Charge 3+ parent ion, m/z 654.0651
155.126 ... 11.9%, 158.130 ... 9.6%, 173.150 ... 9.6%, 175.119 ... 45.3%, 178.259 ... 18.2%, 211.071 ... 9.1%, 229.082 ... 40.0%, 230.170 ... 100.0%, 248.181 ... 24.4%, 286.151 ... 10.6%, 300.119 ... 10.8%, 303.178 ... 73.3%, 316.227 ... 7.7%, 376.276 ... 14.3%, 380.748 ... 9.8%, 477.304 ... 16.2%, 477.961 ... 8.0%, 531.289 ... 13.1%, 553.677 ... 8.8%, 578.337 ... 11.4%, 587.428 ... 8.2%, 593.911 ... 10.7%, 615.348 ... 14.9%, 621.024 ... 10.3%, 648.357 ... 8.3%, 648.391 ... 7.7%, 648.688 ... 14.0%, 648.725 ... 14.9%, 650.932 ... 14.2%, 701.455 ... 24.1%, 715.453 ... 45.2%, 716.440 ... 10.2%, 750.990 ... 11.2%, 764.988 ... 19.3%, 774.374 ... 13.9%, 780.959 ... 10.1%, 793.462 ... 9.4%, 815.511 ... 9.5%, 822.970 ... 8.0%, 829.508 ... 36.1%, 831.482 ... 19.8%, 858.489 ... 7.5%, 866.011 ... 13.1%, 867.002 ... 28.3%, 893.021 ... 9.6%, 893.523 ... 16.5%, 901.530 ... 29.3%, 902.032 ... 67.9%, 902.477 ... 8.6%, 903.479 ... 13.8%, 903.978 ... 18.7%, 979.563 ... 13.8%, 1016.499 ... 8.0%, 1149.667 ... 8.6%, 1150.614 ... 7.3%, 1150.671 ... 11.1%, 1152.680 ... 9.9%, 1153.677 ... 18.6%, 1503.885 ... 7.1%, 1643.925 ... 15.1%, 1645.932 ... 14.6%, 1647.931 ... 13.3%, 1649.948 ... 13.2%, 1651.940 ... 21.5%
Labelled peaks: 175.119 is y1 +R | 303.178 is y2 +Q | 531.289 is y4 +VE | 774.374 is y6 +NE | 1016.499 is y8 +LE | 587.428 is b1 +[TMT6plex]-K[TMT6plex] | 593.911 is b4++ +K[TMT6plex]LE | 650.932 is b5++ +N | 715.453 is b6++ +E | 764.988 is b7++ +V | 829.508 is b8++ +E | 286.151 is y2-NH3 | 648.391 is parent-NH3+++ | 230.170 is cleaved tag | 648.725 is parent-NH3+++ isotope
Putative peptide: [TMT6plex]-K[TMT6plex]K[TMT6plex]LENEVEQR, probability 99%
Molecular formula: C77[13C]12H153N20[15N]3O25; Calculated mass: 1959.1722 Da; Error: +0.7 ppm; Precursor neutral mass: 1959.173 Da; Order taken from the database: L3-E4

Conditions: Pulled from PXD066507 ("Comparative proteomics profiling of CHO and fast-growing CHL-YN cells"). The sample derives from Cricetulus griseus. The sample: tmt channels: CHO-K1-IgG cells, CHL-YN-IgG cells, lung tissue (triplicates); fraction: 12. Protease used: trypsin. Measured on Orbitrap Fusion Lumos (HCD).